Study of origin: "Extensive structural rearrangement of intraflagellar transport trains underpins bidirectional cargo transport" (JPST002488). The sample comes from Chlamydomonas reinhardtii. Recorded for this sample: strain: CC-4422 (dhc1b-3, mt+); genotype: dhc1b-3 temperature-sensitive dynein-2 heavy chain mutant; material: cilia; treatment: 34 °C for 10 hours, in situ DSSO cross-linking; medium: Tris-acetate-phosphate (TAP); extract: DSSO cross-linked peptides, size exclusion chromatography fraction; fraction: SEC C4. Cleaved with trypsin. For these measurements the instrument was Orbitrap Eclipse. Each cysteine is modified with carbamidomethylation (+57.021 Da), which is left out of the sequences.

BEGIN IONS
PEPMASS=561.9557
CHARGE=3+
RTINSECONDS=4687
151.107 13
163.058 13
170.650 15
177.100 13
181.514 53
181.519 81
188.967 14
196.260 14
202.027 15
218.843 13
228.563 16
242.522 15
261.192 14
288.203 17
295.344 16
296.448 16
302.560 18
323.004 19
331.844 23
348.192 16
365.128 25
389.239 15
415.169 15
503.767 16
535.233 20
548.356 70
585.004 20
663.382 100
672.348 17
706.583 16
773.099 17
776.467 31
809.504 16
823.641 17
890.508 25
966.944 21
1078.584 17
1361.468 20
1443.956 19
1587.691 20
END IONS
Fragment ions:
mz,ion
288.203,y2
548.356,y4
663.382,y5
776.467,y6
890.508,y7
1078.584,y9
535.233,b5
365.128,int CGF
Assignment: GLCGFASTNLDFILR (very strong)
PTMs: only the fixed ones; Calculated mass: 1682.8450 Da; Bonds covered: 7 of 14; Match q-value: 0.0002; Source protein: Isochorismatase-like domain-containing protein (CHLRE_17g706800v5, A8IRB7); Taxon: Chlamydomonas reinhardtii; Observed mass: 1682.845 Da